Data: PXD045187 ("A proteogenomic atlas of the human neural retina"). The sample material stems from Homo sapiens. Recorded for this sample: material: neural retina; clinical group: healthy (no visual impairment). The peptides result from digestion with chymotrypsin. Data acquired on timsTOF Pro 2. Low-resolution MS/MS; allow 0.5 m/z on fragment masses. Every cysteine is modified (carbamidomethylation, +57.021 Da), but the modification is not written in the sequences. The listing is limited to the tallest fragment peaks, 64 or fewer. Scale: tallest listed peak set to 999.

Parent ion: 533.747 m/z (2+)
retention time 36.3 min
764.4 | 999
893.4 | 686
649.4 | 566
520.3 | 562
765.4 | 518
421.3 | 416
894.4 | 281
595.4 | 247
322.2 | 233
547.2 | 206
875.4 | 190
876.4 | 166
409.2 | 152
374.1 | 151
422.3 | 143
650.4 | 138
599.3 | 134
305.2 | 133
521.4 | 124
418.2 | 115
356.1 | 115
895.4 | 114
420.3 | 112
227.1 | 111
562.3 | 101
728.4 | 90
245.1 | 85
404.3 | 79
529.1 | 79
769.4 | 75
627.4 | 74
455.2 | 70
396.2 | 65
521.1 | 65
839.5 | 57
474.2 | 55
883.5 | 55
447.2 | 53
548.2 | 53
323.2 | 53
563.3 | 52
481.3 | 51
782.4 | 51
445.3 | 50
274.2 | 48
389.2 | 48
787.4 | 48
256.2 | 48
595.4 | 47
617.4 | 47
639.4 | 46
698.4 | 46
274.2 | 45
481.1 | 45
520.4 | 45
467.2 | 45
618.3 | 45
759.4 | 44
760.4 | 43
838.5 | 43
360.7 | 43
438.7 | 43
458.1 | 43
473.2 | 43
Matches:
  [Acetyl]-MEDEVVRF [99%]
Elemental formula: C46H71N11O16S | Theoretical neutral mass: 1065.4801 Da | Intensity explained: 61% | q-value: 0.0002 | Source protein: Transcription elongation factor A protein 1 (TCEA1, P23193) | Position in protein: 1-8 | Taxon: Homo sapiens | Observed mass: 1065.479 Da | Residues whose order the peaks leave open: R7-F8
Labelled peaks: 305.2 [y2-NH3], 322.2 [y2], 404.3 [y3-NH3], 418.2 [b3], 421.3 [y3], 422.3 [y3+i], 447.2 [y7²⁺], 520.3 [y4], 547.2 [b4], 548.2 [b4+i], 649.4 [y5], 650.4 [y5+i], 764.4 [y6], 765.4 [y6+i], 875.4 [y7-H2O], 883.5 [b7-H2O], 893.4 [y7], 894.4 [y7+i]